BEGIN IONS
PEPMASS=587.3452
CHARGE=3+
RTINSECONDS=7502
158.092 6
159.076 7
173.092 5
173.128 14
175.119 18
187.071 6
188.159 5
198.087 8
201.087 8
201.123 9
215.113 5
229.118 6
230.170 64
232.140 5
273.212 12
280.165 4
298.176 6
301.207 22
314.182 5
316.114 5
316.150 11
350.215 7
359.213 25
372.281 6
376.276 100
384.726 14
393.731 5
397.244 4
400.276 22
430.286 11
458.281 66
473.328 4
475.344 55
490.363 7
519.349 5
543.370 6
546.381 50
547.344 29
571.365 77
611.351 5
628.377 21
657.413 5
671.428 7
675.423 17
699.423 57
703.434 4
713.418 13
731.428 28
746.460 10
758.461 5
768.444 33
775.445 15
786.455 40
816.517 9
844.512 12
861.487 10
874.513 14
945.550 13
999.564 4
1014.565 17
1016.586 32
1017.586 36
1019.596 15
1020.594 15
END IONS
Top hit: [TMT6plex]-EVLQSLDAEAVK[TMT6plex]
Posterior probability: 99%
Chemical formula: C72[13C]8H136N16[15N]2O25 | Calculated monoisotopic mass: 1759.0133 Da | Bond coverage: 11 of 11 | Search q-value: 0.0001 | Neutral mass: 1759.014 Da | Residues the ladder does not order: none
Peak assignments: 159.076 (int. DA-CO) | 173.092 (int. AE-CO) | 173.128 (int. SL-CO) | 187.071 (int. DA) | 201.087 (int. AE) | 201.123 (int. SL) | 229.118 (int. LD) | 230.170 (whole tag) | 316.114 (int. DAE) | 316.150 (int. SLD) | 359.213 (b1+) | 376.276 (y1+) | 430.286 (a2+) | 458.281 (b2+) | 475.344 (y2+) | 543.370 (a3+) | 546.381 (y3+) | 571.365 (b3+) | 657.413 (y4-H2O+) | 671.428 (a4+) | 675.423 (y4+) | 699.423 (b4+) | 746.460 (y5+) | 758.461 (a5+) | 768.444 (b5-H2O+) | 786.455 (b5+) | 861.487 (y6+) | 1014.565 (b7+)

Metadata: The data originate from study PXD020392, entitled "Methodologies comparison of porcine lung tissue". The sample derives from Sus scrofa domesticus. The sample: material: lung tissue; tmt mix: control and hydrogen sulfide inhalation lung samples; fraction: fraction 4. Enzyme: trypsin. Instrument: Orbitrap Fusion Lumos (fragmentation by HCD).